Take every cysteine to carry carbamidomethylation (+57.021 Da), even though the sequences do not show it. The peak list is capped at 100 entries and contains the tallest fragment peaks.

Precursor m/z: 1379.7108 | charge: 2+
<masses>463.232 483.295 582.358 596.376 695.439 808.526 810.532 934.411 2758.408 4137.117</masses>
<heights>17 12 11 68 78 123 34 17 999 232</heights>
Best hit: GGAALLIVLPDAAADYTVIDDEISAER
Assignment confidence: 0.60
Precursor neutral mass: 2757.407 Da
Ions assigned: 483.295 -> b6 | 596.376 -> b7 | 695.439 -> b8 | 808.526 -> b9 | 934.411 -> y8 | 2758.408 -> p

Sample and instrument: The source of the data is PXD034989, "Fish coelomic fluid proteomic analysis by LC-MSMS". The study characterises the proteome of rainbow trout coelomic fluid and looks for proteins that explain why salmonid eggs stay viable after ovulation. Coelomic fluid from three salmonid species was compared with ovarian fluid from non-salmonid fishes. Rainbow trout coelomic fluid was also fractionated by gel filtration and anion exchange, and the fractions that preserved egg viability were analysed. Proteins were digested with trypsin. Mass spectrometer: timsTOF Pro.